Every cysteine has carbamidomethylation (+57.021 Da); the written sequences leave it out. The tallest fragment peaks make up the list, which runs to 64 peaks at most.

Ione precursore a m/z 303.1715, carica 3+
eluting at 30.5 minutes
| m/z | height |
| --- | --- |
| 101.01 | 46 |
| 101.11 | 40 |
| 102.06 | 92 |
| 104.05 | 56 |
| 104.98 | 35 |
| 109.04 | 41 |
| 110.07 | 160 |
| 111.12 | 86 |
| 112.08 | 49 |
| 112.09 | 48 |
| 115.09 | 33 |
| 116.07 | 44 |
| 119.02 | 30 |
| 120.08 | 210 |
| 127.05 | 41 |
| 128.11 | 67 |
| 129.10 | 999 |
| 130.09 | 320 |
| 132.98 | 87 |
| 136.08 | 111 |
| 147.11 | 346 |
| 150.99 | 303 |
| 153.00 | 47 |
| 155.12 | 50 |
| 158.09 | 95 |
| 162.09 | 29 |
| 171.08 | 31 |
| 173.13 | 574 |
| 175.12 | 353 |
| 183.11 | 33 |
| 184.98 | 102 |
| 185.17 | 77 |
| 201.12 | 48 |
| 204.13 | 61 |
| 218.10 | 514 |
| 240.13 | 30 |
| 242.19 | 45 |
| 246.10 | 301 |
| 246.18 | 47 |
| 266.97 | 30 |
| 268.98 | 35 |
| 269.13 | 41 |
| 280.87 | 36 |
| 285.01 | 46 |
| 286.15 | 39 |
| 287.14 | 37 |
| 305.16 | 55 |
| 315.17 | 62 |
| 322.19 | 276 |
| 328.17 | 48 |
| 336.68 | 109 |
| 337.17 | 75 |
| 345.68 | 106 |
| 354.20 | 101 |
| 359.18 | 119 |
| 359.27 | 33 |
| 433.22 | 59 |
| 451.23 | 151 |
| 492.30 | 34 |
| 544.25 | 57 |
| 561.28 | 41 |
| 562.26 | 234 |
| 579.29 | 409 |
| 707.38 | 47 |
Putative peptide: SLKQEFR
Probability correct: 99%
Other contenders: nothing close
PTMs: none
Elemental formula: C40H66N12O12
Calculated monoisotopic mass: 906.4923 Da
Intensity explained: 37%
Observed mass: 906.493 Da
Residues the ladder does not order: S1-L2
Matched peaks: 173.13 a2, 579.29 y4, 175.12 y1, 322.19 y2, 562.26 y4-NH3, 120.08 Imm-F, 451.23 y3, 345.68 y5-NH3 2+, 354.20 y5 2+, 158.09 y1-NH3, 102.06 Imm-E, 433.22 y3-H2O, 305.16 y2-NH3, 201.12 b2, 112.09 Imm-R-NH3, 707.38 y5, 561.28 y4-H2O, 101.11 Imm-K, 183.11 b2-H2O

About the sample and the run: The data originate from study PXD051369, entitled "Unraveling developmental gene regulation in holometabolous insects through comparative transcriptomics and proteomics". Species: Bombyx mori. The sample: material: whole animal; time: egg, freshly laid (white); stage: egg. The proteins were cleaved with trypsin. Acquired on Orbitrap Exploris 480 with HCD.